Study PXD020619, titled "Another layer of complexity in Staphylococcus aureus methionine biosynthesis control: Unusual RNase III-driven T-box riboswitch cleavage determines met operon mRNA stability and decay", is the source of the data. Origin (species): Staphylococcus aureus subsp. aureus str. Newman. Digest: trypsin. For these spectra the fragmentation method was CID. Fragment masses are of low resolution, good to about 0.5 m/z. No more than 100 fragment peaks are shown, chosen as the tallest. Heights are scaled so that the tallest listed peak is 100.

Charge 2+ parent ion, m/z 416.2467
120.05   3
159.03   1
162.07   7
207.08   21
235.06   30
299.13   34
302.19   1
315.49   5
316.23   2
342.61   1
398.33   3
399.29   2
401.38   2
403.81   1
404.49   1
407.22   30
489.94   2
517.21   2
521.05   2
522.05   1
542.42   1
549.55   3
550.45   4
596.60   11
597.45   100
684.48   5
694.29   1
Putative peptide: FSPVVFK[+8.0142] (confident)
Chemical formula: C36[13C]6H62N6[15N]2O9
Mass error: +0.8 ppm
Matched intensity: 80%
Bond coverage: 3 of 6
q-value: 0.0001
Protein's organism: Staphylococcus aureus
Neutral mass: 830.479 Da
Fragment assignments: 401.38 [y3]; 597.45 [y5]; 299.13 [y5 2+]; 684.48 [y6]; 235.06 [b2]; 207.08 [a2]; 407.22 [precursor-H2O 2+]